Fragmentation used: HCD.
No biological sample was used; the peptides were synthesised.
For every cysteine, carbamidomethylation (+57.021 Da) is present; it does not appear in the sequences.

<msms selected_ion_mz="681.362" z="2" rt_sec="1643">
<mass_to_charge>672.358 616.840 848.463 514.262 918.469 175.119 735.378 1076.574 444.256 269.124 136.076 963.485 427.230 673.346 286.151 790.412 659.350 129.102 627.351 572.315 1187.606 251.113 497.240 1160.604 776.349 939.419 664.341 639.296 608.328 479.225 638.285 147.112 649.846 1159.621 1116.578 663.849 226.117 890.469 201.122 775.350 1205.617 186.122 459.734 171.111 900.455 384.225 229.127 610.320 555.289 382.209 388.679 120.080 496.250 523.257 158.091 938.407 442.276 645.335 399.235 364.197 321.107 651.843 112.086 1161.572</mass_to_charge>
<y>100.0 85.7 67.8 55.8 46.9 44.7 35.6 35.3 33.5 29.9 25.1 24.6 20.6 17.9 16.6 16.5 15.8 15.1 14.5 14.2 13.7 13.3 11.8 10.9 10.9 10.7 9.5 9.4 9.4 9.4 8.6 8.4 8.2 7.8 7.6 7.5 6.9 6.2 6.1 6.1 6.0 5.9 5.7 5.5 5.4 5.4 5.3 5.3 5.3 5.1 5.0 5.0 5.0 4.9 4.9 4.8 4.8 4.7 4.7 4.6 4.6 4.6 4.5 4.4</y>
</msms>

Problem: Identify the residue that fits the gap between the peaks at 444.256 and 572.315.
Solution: A residue mass of 128.059, that of glutamine (Q), matches the observed gap of 128.059.

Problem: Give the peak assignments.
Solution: imm(R-NH3) 112.09; imm(Y) 136.08; y1-NH3 158.09; y1 175.12; int QP 226.12; y2-NH3 229.13; b2-NH3 269.12; b2 286.15; b3-NH3 382.21; b3 399.24; y4-NH3 427.23; y4 444.26; b7++ 459.73; b4-H2O 496.25; b4-NH3 497.24; b4 514.26; y5-NH3 555.29; y5 572.32; y10-NH3++ 608.33; b5-NH3 610.32; y10++ 616.84; b5 627.35; p-H2O++ 672.36; y6 735.38; b6 790.41; y7 848.46; a7 890.47; b7-H2O 900.46; b7 918.47; y8 963.49; y9 1076.57; b9 1116.58; b10 1187.61

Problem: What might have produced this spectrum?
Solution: ERLDIYQPTAR
Certainty: near certain, 99%

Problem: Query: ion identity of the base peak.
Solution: Peak at m/z 672.358, assigned p-H2O++: the whole peptide after loss of water.

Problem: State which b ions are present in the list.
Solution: b2, b3, b4, b5, b6, b7, b9 and b10.

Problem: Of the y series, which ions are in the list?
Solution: y1, y4, y5, y6, y7, y8, y9 and y10.

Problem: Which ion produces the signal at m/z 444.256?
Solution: Peak at m/z 444.256, assigned y4: the last 4 residues (PTAR), charge 1+.